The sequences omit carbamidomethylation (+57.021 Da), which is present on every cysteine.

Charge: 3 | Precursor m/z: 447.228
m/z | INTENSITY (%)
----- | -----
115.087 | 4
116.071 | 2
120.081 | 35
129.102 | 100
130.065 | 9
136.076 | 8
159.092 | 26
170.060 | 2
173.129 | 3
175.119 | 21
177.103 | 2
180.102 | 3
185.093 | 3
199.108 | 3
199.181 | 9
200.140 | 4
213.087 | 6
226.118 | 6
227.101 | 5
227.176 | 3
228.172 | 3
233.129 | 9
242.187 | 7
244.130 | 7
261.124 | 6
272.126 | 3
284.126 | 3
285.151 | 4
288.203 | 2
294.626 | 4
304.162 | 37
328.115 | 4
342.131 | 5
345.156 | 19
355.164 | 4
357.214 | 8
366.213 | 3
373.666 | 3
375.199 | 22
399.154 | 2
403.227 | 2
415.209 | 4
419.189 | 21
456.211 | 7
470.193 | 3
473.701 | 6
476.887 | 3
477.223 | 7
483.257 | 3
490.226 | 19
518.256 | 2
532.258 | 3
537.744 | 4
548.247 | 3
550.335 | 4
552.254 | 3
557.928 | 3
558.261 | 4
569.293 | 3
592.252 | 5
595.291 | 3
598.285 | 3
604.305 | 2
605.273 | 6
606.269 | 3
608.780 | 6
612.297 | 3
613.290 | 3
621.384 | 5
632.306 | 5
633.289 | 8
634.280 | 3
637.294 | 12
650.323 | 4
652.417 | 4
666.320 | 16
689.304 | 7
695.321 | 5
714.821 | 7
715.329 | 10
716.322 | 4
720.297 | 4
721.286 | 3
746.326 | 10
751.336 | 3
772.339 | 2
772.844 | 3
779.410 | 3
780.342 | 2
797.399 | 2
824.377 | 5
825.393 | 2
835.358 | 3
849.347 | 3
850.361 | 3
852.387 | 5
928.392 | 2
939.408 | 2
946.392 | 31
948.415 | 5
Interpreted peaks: {"y(1) +R": 175.119, "y(2) +E": 304.162, "y(3) +A": 375.199, "y(4) +D": 490.226, "y(5) +F": 637.294, "y(6) +N": 751.336, "y(7) +T": 852.387, "b(2) +VK": 228.172, "y(7)-NH3": 835.358, "y(9)-NH3^2": 548.247, "immonium F": 120.081, "immonium Y": 136.076}
Leading candidate: VKPYTNFDAER - near certain
Explained intensity: 23% | Backbone bonds with an ion: 8 of 10 | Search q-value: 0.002 | From protein: Annexin A2 (Anxa2, P07356) | Protein positions: 27-37

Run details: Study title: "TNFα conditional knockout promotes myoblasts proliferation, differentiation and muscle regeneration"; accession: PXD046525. Sample source (organism): Mus musculus. Sample conditions: material: primary myoblasts; genotype: floxed control (Tnf flox); time: 2 days differentiation; extract: nuclear protein fraction. Protease for the digest: trypsin. Recorded with HCD fragmentation (instrument: Orbitrap Exploris 480).